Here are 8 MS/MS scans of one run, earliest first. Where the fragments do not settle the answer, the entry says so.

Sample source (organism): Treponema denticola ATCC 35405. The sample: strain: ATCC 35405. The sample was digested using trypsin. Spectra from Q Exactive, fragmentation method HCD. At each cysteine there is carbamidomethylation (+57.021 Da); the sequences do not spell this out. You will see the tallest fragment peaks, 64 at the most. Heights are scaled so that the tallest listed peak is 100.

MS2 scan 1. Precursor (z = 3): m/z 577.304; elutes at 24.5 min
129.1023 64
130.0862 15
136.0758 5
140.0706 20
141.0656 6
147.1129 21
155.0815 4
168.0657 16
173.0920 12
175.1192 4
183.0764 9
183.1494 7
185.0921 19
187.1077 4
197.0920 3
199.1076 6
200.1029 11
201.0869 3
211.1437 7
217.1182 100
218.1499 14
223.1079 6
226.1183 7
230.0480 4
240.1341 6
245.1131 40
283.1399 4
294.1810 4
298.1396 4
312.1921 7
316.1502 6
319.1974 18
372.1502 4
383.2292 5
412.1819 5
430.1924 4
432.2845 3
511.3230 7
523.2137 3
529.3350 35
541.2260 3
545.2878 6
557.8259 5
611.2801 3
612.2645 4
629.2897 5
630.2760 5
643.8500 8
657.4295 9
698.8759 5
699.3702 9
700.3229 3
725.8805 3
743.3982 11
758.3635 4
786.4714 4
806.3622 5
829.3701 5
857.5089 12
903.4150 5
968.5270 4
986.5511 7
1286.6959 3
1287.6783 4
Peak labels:
- 147.1129: y1 +K
- 218.1499: y2 +A
- 319.1974: y3 +T
- 432.2845: y4 +L
- 529.3350: y5 +P
- 657.4295: y6 +K
- 786.4714: y7 +E
- 857.5089: y8 +A
- 986.5511: y9 +E
- 557.8259: y10++ +K
- 1286.6959: y12 +GD
- 643.8500: y12++
- 743.3982: y14++ +AQ
- 245.1131: b2 +TE(me)
- 316.1502: b3 +A
- 129.1023: y1-H2O
- 130.0862: y1-NH3
- 511.3230: y5-H2O
- 698.8759: y13-H2O++
- 699.3702: y13-NH3++
- 298.1396: b3-H2O
- 217.1182: a2
- 155.0815: TA-H2O internal
- 173.0920: TA internal
- 183.0764: EA-H2O internal
- 183.1494: PL-CO internal
- 200.1029: AQ internal
- 201.0869: EA internal
- 211.1437: PL internal
- 294.1810: PLT-H2O internal
- 312.1921: PLT internal
- 372.1502: AQGD internal
- 383.2292: PLTA internal
- 430.1924: GDKE internal
Suggested sequence: TE(me)AQGDKEAEKPLTAK, probable, 90%

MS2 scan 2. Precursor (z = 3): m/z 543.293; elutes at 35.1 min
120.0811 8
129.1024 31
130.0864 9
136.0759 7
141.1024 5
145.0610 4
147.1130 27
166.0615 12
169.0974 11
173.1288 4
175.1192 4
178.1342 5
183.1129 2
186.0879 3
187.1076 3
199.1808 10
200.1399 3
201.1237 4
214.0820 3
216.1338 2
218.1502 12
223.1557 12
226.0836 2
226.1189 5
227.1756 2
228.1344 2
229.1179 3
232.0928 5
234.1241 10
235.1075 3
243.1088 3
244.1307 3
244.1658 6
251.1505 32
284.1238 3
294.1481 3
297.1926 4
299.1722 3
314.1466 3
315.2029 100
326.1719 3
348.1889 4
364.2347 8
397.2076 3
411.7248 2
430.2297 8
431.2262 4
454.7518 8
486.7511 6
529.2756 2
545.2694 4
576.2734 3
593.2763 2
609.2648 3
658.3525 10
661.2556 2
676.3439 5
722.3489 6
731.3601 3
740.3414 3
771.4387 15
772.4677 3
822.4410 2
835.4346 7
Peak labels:
- 147.1130: y1 +K
- 244.1658: y2 +P
- 731.3601: y6
- 227.1756: b2 +LI
- 129.1024: y1-H2O
- 130.0864: y1-NH3
- 199.1808: a2
Suggested sequence: LIQNAINGADEDKPK via the M+2 peak, possible, 40%

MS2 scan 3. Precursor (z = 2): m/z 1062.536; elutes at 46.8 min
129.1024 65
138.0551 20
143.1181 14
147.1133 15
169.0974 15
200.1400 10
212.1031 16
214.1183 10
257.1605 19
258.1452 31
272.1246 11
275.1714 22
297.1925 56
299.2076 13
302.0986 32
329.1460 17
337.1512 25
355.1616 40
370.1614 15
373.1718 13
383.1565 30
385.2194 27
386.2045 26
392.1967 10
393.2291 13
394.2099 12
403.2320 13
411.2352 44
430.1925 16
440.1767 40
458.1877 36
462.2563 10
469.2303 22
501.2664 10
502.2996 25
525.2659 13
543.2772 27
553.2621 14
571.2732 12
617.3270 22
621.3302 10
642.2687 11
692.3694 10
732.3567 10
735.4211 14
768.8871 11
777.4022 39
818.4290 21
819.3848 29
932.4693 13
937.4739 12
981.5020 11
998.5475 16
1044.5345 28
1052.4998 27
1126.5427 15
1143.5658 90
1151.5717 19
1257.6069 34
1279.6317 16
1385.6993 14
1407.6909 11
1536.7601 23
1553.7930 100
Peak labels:
- 147.1133: y1 +K
- 275.1714: y2 +Q
- 403.2320: y3 +Q
- 502.2996: y4 +V
- 617.3270: y5 +D
- 732.3567: y6 +D
- 819.3848: y7 +S
- 932.4693: y8 +L
- 1143.5658: y10 +PN
- 1257.6069: y11 +N
- 1385.6993: y12 +K
- 1553.7930: y14 +PA
- 777.4022: y14++
- 302.0986: b3 +EN(deam)G
- 458.1877: b5 +VG
- 571.2732: b6 +I
- 981.5020: b10
- 129.1024: y1-H2O
- 257.1605: y2-H2O
- 258.1452: y2-NH3
- 385.2194: y3-H2O
- 386.2045: y3-NH3
- 1126.5427: y10-NH3
- 1536.7601: y14-NH3
- 768.8871: y14-NH3++
- 383.1565: b4-H2O
- 440.1767: b5-H2O
- 553.2621: b6-H2O
- 430.1925: a5
- 543.2772: a6
- 169.0974: PA internal
- 200.1400: AK internal
- 212.1031: NP internal
- 214.1183: GVG internal
- 272.1246: N(deam)GV internal
- 297.1925: PAK internal
- 329.1460: N(deam)GVG internal
- 411.2352: PAKN internal
Suggested sequence: EN(deam)GVGIPAKNPNLSDDVQQK, probable, 95%

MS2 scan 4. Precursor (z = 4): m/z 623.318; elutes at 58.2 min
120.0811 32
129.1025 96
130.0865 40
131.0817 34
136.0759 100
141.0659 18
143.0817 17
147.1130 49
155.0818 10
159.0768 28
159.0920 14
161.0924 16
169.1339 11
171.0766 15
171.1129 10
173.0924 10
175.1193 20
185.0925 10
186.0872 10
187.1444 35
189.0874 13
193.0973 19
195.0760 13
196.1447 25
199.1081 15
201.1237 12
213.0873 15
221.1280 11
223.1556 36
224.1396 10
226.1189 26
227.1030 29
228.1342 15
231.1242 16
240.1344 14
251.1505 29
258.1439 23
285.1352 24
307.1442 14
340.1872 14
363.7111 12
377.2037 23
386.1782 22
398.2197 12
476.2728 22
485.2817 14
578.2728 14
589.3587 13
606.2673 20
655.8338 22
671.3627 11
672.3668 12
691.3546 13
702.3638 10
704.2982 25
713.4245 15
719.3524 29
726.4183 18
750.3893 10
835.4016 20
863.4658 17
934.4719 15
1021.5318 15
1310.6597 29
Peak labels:
- 147.1130: y1 +K
- 377.2037: y3 +TE
- 476.2728: y4 +V
- 589.3587: y5 +I
- 726.4183: y6 +H
- 363.7111: y6++
- 1310.6597: y11
- 655.8338: y11++
- 159.0768: b2 +GT
- 129.1025: y1-H2O
- 130.0865: y1-NH3
- 258.1439: y2-H2O
- 141.0659: b2-H2O
- 131.0817: a2
- 340.1872: IPE internal
- 398.2197: FHI internal
- 120.0811: immonium F
- 136.0759: immonium Y
Suggested sequence: GTSTLGYTFHIPEDDKHIVTEK via the M+2 peak, probable, 90%

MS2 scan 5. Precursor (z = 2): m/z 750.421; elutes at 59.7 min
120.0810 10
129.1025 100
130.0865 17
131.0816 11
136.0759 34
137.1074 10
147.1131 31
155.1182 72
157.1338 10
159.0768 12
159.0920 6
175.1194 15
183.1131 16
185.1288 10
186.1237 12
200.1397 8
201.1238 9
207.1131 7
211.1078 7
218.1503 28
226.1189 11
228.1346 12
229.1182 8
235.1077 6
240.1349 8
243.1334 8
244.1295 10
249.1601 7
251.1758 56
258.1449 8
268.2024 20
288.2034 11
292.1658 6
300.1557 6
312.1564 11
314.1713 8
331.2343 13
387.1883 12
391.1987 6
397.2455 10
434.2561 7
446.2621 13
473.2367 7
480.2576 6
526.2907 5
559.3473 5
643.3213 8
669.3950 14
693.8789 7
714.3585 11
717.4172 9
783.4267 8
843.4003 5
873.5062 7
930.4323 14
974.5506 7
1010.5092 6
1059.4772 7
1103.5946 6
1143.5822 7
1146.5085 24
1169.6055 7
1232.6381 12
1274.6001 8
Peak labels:
- 147.1131: y1 +K
- 218.1503: y2 +A
- 331.2343: y3 +I
- 446.2621: y4 +D
- 559.3473: y5 +L
- 717.4172: y7 +SA
- 873.5062: y9 +GV
- 974.5506: y10 +T
- 1103.5946: y11 +E
- 1232.6381: y12 +E
- 268.2024: b2 +(+26)-IK
- 397.2455: b3 +E
- 526.2907: b4 +E
- 783.4267: b7 +TGV
- 1169.6055: b11
- 129.1025: y1-H2O
- 130.0865: y1-NH3
- 200.1397: y2-H2O
- 201.1238: y2-NH3
- 251.1758: b2-NH3
- 226.1189: GVS-H2O internal
- 240.1349: TGV-H2O internal
- 244.1295: GVS internal
- 258.1449: TGV internal
- 300.1557: ALD internal
- 387.1883: KEE internal
Suggested sequence: (+26)-IKEETGVSALDIAK, probable, 90%

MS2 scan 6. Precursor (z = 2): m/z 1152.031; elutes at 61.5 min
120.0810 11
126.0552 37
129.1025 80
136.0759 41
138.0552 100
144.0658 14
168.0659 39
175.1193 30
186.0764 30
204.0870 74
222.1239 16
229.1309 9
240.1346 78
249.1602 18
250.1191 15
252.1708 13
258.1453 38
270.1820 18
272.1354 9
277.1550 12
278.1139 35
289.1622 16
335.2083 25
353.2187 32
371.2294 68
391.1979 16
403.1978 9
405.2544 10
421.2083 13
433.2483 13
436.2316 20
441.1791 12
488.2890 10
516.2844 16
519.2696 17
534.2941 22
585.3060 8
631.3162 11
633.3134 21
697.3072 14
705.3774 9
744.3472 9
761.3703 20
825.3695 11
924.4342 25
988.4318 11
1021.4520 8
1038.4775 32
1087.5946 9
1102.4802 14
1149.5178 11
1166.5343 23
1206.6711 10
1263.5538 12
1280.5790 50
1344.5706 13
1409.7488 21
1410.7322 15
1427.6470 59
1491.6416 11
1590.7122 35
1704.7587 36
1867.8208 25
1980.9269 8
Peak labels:
- 175.1193: y1 +R
- 289.1622: y2 +N
- 436.2316: y3 +F
- 697.3072: y5 +NM(ox)
- 825.3695: y6 +Q
- 988.4318: y7 +Y
- 1102.4802: y8 +N
- 1344.5706: y10 +NQ
- 1491.6416: y11 +F
- 258.1453: b2 +EK
- 371.2294: b3 +L
- 534.2941: b4 +Y
- 272.1354: y2-NH3
- 519.2696: y4-CH4SO
- 633.3134: y5-CH4SO
- 761.3703: y6-CH4SO
- 924.4342: y7-CH4SO
- 1038.4775: y8-CH4SO
- 1166.5343: y9-CH4SO
- 1280.5790: y10-CH4SO
- 1427.6470: y11-CH4SO
- 1590.7122: y12-CH4SO
- 1704.7587: y13-CH4SO
- 1867.8208: y14-CH4SO
- 240.1346: b2-H2O
- 353.2187: b3-H2O
- 516.2844: b4-H2O
- 391.1979: LYN internal
- 441.1791: YNY internal
- 120.0810: immonium F
- 136.0759: immonium Y
Suggested sequence: EKLYNYFNQNYQNM(ox)FNR via the M+1 peak, probable, 85%

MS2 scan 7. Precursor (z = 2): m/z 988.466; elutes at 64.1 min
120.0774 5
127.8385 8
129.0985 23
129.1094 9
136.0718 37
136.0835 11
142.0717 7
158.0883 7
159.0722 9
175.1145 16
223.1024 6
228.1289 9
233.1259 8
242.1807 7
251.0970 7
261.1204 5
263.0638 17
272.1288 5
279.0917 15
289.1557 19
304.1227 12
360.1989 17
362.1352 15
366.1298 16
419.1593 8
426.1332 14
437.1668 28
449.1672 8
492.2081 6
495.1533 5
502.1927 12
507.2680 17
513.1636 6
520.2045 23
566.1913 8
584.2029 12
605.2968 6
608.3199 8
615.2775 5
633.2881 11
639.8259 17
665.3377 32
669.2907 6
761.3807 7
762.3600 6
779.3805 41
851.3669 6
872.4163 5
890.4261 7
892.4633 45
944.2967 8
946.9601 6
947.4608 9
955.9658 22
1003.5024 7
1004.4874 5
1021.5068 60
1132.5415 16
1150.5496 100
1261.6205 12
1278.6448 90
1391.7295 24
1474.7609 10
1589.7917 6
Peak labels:
- 360.1989: y4
- 507.2680: y5 +F
- 608.3199: y6 +T
- 665.3377: y7 +G
- 779.3805: y8 +N
- 892.4633: y9 +L
- 1021.5068: y10 +E
- 1150.5496: y11 +E
- 1278.6448: y12 +K
- 639.8259: y12++
- 1391.7295: y13 +I
- 437.1668: b4
- 584.2029: b5 +M(ox)
- 762.3600: y8-NH3
- 1003.5024: y10-H2O
- 1004.4874: y10-NH3
- 1132.5415: y11-H2O
- 1261.6205: y12-NH3
- 1474.7609: y14-CH4SO
- 1589.7917: y15-CH4SO
- 419.1593: b4-H2O
- 520.2045: b5-CH4SO
- 566.1913: b5-H2O
- 633.2881: b6-CH4SO
- 761.3807: b7-CH4SO
- 890.4261: b8-CH4SO
- 955.9658: parent-CH4SO++
- 366.1298: SYD internal
- 426.1332: YDM(ox) internal
- 513.1636: SYDM(ox) internal
Suggested sequence: ASYDM(ox)IKEELNGTFAGGR via the M+1 peak, confident, 99%

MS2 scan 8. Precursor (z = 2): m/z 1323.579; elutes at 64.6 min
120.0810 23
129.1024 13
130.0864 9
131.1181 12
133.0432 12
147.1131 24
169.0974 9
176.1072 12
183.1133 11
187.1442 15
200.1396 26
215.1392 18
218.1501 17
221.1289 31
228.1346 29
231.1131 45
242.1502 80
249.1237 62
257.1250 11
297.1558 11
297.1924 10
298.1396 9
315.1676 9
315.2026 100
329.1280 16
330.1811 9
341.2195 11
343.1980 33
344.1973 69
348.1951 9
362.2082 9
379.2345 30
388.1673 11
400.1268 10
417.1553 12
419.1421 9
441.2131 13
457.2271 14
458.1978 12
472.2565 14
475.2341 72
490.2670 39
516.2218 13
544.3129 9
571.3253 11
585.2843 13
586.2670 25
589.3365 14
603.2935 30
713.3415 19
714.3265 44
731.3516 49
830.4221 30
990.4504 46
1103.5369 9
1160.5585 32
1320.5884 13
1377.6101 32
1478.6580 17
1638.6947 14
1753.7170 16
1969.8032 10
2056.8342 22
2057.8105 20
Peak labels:
- 147.1131: y1 +K
- 218.1501: y2 +A
- 315.2026: y3 +P
- 475.2341: y4 +C
- 603.2935: y5 +Q
- 731.3516: y6 +Q
- 830.4221: y7 +V
- 990.4504: y8 +C
- 1103.5369: y9 +L
- 1160.5585: y10 +G
- 1320.5884: y11 +C
- 1377.6101: y12 +G
- 1478.6580: y13 +T
- 1638.6947: y14 +C
- 1753.7170: y15 +D
- 1969.8032: y17 +SE
- 2056.8342: y18 +S
- 249.1237: b2 +FT
- 362.2082: b3 +I
- 490.2670: b4 +Q
- 589.3365: b5 +V
- 129.1024: y1-H2O
- 130.0864: y1-NH3
- 200.1396: y2-H2O
- 297.1924: y3-H2O
- 457.2271: y4-H2O
- 586.2670: y5-NH3
- 714.3265: y6-NH3
- 231.1131: b2-H2O
- 344.1973: b3-H2O
- 472.2565: b4-H2O
- 571.3253: b5-H2O
- 221.1289: a2
- 169.0974: PA internal
- 187.1442: TI-CO internal
- 215.1392: TI internal
- 228.1346: QV internal
- 242.1502: IQ internal
- 257.1250: QQ internal
- 297.1558: QVS-H2O internal
- 315.1676: QVS internal
- 329.1280: CPA internal
- 341.2195: IQV internal
- 343.1980: TIQ internal
- 388.1673: CVQ internal
- 417.1553: QQC internal
- 419.1421: SSED internal
- 516.2218: CVQQ internal
- 120.0810: immonium F
- 133.0432: immonium C(cam)
Suggested sequence: FTIQVSSEDCTGCGLCVQQCPAK via the M+1 peak, confident, 99%